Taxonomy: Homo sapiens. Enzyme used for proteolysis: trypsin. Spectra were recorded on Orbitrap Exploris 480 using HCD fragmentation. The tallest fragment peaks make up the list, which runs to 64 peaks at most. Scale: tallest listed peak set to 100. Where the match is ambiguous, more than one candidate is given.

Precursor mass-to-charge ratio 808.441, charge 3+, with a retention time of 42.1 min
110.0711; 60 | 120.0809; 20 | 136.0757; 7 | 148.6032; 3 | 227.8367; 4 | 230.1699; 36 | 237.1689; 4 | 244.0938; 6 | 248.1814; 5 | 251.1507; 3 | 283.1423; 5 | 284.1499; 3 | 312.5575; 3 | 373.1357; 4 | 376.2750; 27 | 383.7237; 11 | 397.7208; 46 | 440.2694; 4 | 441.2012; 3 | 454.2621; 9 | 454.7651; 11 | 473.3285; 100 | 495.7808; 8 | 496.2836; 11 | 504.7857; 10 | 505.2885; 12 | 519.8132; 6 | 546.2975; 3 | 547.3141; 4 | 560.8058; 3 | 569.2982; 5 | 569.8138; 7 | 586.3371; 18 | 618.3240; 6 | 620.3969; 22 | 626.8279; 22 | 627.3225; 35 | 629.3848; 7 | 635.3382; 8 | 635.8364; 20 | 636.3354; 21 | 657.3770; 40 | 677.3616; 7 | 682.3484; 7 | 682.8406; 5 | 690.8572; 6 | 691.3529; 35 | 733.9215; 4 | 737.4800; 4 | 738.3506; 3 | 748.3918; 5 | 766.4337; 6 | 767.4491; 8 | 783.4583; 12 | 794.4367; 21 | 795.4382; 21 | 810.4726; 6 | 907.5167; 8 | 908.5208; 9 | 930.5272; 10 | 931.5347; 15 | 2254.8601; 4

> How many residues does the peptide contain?
The peptide has 16 residues.

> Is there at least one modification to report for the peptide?
Yes, the peptide has a TMT 6/10/11-plex tag on the N-terminus and a TMT 6/10/11-plex tag on K16.

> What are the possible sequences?
[TMT6plex]-VQEAHLTEDQIFYFPK[TMT6plex] - firm, 99%

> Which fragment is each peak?
110.07 = Imm-H; 120.08 = Imm-F; 136.08 = Imm-Y; 230.17 = cleaved tag; 237.17 = y2 2+; 244.09 = internal-DQ; 251.15 = internal-HL; 373.14 = internal-EDQ; 376.28 = y1; 383.72 = y4-NH3 2+; 397.72 = b5 2+; 440.27 = b2-NH3; 454.26 = b6 2+; 473.33 = y2; 495.78 = b7-H2O 2+; 504.79 = b7 2+; 505.29 = b7 2+ 13C; 586.34 = b3; 620.40 = y3; 626.83 = b9 2+; 629.38 = a4; 635.34 = y8-NH3 2+; 657.38 = b4; 690.86 = b10 2+; 766.43 = y4-NH3; 783.46 = y4; 794.44 = b5; 795.44 = b5 13C; 907.52 = b6; 908.52 = b6 13C; 930.53 = y5

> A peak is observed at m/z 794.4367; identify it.
The peak at m/z 794.4367 is b5: the first 5 residues (VQEAH), charge 1+.

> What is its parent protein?
Complement component C8 gamma chain (C8G, P07360), residues 169 to 184.